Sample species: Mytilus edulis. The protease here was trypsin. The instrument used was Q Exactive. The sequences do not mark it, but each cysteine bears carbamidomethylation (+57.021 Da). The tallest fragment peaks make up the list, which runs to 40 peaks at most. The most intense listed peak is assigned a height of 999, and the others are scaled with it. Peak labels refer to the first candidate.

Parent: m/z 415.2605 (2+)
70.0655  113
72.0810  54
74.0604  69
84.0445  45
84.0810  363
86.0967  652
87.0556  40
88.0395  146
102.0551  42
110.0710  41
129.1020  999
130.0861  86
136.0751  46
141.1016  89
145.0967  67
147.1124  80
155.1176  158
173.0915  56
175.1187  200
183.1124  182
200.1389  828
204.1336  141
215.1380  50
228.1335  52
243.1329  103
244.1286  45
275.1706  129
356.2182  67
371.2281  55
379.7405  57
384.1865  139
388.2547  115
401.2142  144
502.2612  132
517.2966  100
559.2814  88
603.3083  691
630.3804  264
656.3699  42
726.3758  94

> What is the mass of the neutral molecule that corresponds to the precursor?
In daltons, 828.506, from (m/z − 1.00728) × 2.

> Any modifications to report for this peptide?
No, there is none to report.

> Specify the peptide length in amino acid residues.
The peptide has 8 residues.

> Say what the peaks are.
147.1124 y1 +K; 204.1336 y2 +G; 275.1706 y3 +A; 388.2547 y4 +L; 517.2966 y5 +E; 630.3804 y6 +L; 379.7405 y7 2+ +K; 200.1389 b2 +AK; 129.1020 y1-H2O; 130.0861 y1-NH3; 371.2281 y4-NH3; 183.1124 b2-NH3; 356.2182 int LEL; 84.0445 immonium E-H2O; 84.0810 immonium K-NH3; 86.0967 immonium L/I; 102.0551 immonium E

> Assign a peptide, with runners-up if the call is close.
AKLELAGK (99%)

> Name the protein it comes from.
Sorting nexin-2 (MEDL_19186, A0A8S3R6G4), residues 405 to 412 (not unique: other genes encoding it, 1).

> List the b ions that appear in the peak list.
b2.